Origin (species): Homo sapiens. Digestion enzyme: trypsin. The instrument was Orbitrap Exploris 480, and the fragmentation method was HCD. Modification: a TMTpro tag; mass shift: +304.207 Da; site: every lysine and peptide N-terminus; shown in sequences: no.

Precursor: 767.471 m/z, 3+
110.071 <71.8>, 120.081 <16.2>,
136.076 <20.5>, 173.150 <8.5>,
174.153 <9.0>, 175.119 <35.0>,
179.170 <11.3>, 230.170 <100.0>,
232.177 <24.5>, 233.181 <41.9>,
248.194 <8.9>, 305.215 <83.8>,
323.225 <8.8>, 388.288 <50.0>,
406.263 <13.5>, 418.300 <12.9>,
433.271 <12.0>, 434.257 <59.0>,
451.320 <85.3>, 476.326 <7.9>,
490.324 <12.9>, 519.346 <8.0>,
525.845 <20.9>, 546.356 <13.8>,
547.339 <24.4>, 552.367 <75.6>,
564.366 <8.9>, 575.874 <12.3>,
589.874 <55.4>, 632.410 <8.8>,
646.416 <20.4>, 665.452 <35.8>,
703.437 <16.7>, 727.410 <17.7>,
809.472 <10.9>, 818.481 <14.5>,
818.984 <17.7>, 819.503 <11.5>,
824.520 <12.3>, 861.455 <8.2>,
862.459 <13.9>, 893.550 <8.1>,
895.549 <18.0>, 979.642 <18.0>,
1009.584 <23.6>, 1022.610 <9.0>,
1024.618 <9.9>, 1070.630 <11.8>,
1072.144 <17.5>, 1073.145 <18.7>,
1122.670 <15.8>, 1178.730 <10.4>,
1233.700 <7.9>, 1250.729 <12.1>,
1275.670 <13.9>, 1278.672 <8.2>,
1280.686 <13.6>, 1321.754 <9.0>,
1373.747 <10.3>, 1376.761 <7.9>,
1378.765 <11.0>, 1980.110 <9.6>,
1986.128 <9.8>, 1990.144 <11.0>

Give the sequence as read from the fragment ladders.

The neutral mass is 2299.391 Da for the 3+ precursor at m/z 767.471.

y ladder as read from the C-terminus, with water plus a proton (19.018) as the base:
y1 451.320: +432.302 = K(+304.21)
y2 552.367: +101.047 = T
y3 665.452: +113.085 = L/I
y5 895.549: +230.097 = a gap, perhaps E + T, or M + V
y6 1009.584: +114.035 = N
y7 1122.670: +113.086 = L/I
y8 1250.729: +128.059 = Q
y9 1321.754: +71.025 = A
What is left from the last y ion to MH+: 978.64 = a gap of unknown composition

b series read N-terminus first; origin at a proton (1.007):
b1 434.257: +433.250 = E with the terminal +304.21
b2 547.339: +113.082 = L/I
b3 979.642: +432.303 = K(+304.21)
b5 1178.730: +199.088 = a gap, perhaps A + Q

These singly charged ions give only part of the sequence: ELKAQLN<230.097>LTK. L = Leu or Ile.

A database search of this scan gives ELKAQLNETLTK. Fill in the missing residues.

230.097 Da is ET, whose residues add up to 230.090.
Peptide mass: 2299.393 Da (calculated).

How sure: secure
Fragment ions: 305.22 cleaved tag, 406.26 a1, 434.26 b1, 451.32 y1, 490.32 b3(2+), 519.35 a2, 525.85 b4(2+), 547.34 b2, 552.37 y2, 589.87 b5(2+), 646.42 b6(2+), 665.45 y3, 703.44 b7(2+), 809.47 b9-H2O(2+), 818.48 b9(2+), 818.98 b9(2+) 13C, 895.55 y5, 979.64 b3, 1009.58 y6, 1122.67 y7, 1178.73 b5, 1233.70 y8-NH3, 1250.73 y8, 1321.75 y9